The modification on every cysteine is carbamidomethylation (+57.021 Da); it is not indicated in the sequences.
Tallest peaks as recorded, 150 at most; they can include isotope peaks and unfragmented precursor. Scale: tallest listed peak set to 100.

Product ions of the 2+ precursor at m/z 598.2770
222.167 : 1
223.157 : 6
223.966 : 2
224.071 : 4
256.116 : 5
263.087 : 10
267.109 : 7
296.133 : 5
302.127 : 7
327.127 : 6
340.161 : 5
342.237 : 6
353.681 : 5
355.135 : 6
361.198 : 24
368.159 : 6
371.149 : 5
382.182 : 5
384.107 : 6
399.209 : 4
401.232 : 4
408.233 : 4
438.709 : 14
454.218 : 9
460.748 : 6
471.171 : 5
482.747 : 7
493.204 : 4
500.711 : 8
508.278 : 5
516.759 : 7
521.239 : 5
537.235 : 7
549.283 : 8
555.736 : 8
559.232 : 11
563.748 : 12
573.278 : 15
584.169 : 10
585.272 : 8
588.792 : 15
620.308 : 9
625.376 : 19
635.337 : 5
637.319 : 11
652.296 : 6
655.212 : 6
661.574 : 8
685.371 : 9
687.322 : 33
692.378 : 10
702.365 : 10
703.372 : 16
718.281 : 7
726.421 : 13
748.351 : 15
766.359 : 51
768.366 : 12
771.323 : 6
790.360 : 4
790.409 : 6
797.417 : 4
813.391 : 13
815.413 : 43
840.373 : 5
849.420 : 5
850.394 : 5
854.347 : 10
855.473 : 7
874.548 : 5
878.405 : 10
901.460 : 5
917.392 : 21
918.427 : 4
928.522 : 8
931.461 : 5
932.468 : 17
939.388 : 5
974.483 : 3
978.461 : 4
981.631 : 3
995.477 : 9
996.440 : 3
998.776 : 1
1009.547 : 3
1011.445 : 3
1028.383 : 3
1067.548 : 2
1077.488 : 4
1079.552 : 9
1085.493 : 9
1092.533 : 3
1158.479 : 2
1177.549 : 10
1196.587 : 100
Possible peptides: {"AETQEETM[+15.9949]IK": "90%"}
Modified residues: oxidation on M8; Mass error: -3.7 ppm; Matched intensity: 15%; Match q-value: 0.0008; Protein match: Zona pellucida-binding protein 2 (Zpbp2, Q6X786); Residues: 117-126; Protein's organism: Mus musculus; Neutral mass: 1194.539 Da
Fragment annotation:
y7-H2O^2+ 438.709
y4 508.278
b5 559.232
y5 637.319
y6-CH4SO 702.365
y6-H2O 748.351
y6 766.359
b7-H2O 771.323
y8 995.477

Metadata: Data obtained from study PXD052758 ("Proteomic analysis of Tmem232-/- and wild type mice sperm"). Source organism: Mus musculus. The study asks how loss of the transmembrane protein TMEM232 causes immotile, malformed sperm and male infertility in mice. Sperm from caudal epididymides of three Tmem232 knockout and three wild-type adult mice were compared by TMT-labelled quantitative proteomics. The proteins were cleaved with trypsin. Mass spectrometer used: timsTOF Pro. The software merged each recognised isotope cluster into one peak at charge 1.